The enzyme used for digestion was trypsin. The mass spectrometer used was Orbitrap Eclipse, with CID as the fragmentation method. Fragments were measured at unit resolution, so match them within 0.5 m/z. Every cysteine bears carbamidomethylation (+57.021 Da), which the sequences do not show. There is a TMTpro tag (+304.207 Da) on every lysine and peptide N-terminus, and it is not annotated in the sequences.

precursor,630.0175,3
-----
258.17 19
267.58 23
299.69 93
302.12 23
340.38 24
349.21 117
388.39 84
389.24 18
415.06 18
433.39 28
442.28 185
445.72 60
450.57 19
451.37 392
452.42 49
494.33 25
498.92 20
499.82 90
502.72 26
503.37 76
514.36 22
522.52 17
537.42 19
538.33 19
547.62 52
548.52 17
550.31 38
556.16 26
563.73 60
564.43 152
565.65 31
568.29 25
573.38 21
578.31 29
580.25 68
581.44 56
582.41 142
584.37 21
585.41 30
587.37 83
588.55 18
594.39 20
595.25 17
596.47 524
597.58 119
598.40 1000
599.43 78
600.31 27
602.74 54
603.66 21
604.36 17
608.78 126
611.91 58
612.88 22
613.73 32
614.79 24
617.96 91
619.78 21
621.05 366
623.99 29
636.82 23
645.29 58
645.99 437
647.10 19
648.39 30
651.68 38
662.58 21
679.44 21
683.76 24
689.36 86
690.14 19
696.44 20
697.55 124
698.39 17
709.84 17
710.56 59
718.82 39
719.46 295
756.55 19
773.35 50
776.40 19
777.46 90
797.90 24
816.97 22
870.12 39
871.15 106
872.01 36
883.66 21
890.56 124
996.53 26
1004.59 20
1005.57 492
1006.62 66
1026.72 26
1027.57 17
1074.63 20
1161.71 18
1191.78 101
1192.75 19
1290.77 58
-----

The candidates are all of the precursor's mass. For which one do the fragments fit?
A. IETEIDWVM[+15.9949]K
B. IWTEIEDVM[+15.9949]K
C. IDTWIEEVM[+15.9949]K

(A)
How many b and y ions match? 17 for A, 8 for B and 7 for C.

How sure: very strong, 99%
Assigned peaks: 451.37 -> y1, 598.40 -> y2, 299.69 -> y2^2, 697.55 -> y3, 349.21 -> y3^2, 883.66 -> y4, 442.28 -> y4^2, 499.82 -> y5^2, 621.05 -> y7^2, 648.39 -> b3, 777.46 -> b4, 890.56 -> b5, 1005.57 -> b6, 503.37 -> b6^2, 1191.78 -> b7, 596.47 -> b7^2, 1290.77 -> b8, 645.99 -> b8^2, 719.46 -> b9^2, 433.39 -> y1-H2O, 679.44 -> y3-H2O, 587.37 -> b7-H2O^2, 452.42 -> y1 iso1, 599.43 -> y2 iso1, 698.39 -> y3 iso1, 1006.62 -> b6 iso1, 1192.75 -> b7 iso1